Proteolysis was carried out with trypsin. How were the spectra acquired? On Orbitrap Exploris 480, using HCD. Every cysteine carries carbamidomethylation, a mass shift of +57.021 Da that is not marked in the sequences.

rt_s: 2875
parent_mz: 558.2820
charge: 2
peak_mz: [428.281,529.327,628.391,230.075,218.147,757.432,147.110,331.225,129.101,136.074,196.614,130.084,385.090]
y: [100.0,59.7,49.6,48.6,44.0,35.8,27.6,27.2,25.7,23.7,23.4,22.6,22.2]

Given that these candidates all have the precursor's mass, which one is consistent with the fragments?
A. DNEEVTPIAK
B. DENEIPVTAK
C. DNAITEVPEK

Chosen: A (DNEEVTPIAK). b and y ions with a match: 7 for A, 4 for B and 2 for C.

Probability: 99%
Assigned peaks:
  129.101 y1-H2O
  130.084 y1-NH3
  147.110 y1
  218.147 y2
  230.075 b2
  331.225 y3
  428.281 y4
  529.327 y5
  628.391 y6
  757.432 y7